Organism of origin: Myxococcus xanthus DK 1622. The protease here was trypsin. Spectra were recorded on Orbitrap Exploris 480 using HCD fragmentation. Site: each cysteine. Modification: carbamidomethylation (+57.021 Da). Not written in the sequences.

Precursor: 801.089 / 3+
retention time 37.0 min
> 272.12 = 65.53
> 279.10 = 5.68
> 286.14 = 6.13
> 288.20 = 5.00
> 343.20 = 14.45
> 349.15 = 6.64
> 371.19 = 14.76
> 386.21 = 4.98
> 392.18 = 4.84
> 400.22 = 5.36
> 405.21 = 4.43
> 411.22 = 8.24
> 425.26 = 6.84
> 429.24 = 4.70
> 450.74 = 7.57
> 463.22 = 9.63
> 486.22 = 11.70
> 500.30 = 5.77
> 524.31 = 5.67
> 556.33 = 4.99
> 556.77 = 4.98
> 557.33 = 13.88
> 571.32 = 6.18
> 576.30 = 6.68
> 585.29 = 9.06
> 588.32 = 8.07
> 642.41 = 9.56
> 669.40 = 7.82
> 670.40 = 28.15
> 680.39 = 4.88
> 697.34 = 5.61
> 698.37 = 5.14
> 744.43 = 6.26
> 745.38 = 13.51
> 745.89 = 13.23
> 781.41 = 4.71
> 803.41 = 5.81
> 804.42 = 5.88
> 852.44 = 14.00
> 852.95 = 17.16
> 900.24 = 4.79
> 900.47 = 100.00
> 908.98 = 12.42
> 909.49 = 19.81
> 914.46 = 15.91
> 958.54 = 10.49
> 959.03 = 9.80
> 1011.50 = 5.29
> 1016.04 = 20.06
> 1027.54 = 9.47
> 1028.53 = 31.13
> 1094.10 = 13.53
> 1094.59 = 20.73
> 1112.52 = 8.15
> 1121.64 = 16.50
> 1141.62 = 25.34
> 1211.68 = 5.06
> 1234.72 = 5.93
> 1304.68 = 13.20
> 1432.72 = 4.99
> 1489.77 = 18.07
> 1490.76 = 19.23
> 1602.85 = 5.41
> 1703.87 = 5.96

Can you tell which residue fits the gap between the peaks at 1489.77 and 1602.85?
The separation is 113.08, consistent with leucine or isoleucine (L/I) at residue mass 113.08.

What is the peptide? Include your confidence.
  DVGVDVLTLGQYLQPSQYHLR, firm, 99%

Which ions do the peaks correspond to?
288.20 y2 | 425.26 y3 | 588.32 y4 | 803.41 y6 | 900.47 y7 | 450.74 y7^2 | 1028.53 y8 | 1141.62 y9 | 1304.68 y10 | 1432.72 y11 | 1489.77 y12 | 745.38 y12^2 | 1602.85 y13 | 1703.87 y14 | 852.44 y14^2 | 908.98 y15^2 | 1016.04 y17^2 | 1094.10 y19^2 | 272.12 b3 | 371.19 b4 | 486.22 b5 | 585.29 b6 | 698.37 b7 | 1011.50 y8-17 | 781.41 b8-18 | 343.20 a4 | 349.15 GQY internal | 405.21 QYL internal | 429.24 DVLT internal | 804.42 y6 M+1 | 909.49 y15^2 M+1 | 1094.59 y19^2 M+1
Likely co-fragmented peptide: DYLALIGDAVDNVPK [z=2] - 279.10 b2 | 392.18 b3 | 576.30 b5 | 914.46 y9 | 1027.54 y10